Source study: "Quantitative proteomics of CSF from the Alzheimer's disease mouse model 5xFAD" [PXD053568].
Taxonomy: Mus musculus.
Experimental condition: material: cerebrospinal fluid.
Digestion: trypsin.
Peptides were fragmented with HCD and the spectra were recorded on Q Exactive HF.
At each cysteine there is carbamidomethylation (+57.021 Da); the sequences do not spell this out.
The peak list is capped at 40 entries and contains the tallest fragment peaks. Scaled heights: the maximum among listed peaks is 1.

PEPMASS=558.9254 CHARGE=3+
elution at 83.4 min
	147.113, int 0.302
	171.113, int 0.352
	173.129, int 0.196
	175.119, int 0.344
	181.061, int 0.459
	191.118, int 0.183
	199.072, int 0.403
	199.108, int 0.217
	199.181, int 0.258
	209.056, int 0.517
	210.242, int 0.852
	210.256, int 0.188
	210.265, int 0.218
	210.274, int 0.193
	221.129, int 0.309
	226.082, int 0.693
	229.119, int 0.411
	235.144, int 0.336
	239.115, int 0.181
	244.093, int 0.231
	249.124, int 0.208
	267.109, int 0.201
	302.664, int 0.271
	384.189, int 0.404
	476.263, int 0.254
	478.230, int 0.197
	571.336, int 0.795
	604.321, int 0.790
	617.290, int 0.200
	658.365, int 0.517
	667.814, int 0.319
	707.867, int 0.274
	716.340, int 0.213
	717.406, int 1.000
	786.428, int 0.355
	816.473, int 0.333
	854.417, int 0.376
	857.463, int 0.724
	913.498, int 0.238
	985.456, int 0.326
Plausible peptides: {"ENPTTFMGHYLHEV": 0.90}
Mods: none
Formula: C75H107N19O23S
Calculated monoisotopic mass: 1673.7508 Da
Precursor error: +2.1 ppm
Cleavages seen: 6 of 13
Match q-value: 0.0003
Species: Mus musculus
Specificity: one end was not made by the enzyme
Interpreted peaks:
b2-H2O 226.082
y2-H2O 229.119
b2 244.093
y3 384.189
y10(2+) 617.290
y11(2+) 667.814
y12(2+) 716.340
y7 854.417
y8 985.456